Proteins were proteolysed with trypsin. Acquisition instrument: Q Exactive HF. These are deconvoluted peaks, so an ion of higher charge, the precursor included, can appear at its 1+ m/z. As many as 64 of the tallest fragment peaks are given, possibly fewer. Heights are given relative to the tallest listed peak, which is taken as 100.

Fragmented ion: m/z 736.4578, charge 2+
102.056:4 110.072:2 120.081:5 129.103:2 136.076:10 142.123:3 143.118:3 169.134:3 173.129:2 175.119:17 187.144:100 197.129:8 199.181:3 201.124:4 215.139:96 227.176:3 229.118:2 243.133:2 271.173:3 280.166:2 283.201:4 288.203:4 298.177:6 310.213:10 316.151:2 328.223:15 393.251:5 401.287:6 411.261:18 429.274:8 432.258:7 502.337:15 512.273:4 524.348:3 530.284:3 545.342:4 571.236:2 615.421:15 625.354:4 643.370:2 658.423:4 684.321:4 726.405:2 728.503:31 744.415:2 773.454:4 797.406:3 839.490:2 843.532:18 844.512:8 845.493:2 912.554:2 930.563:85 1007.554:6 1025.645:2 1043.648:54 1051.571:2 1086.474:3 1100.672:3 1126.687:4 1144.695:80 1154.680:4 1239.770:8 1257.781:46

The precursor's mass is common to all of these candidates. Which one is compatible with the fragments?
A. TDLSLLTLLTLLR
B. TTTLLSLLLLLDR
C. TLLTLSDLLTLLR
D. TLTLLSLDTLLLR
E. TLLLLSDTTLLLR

C.

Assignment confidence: 99%
Annotated peaks: 175.119 = y1 +R; 288.203 = y2 +L; 401.287 = y3 +L; 502.337 = y4 +T; 615.421 = y5 +L; 728.503 = y6 +L; 843.532 = y7 +D; 930.563 = y8 +S; 1043.648 = y9 +L; 1144.695 = y10 +T; 1257.781 = y11 +L; 215.139 = b2 +TL; 328.223 = b3 +L; 429.274 = b4 +T; 744.415 = b7 +LSD; 912.554 = y8-H2O; 1025.645 = y9-H2O; 1126.687 = y10-H2O; 1239.770 = y11-H2O; 197.129 = b2-H2O; 310.213 = b3-H2O; 411.261 = b4-H2O; 524.348 = b5-H2O; 726.405 = b7-H2O; 839.490 = b8-H2O; 187.144 = a2; 173.129 = int(LS-CO); 199.181 = int(LL-CO); 201.124 = int(LS); 227.176 = int(LL); 229.118 = int(DL); 316.151 = int(LSD)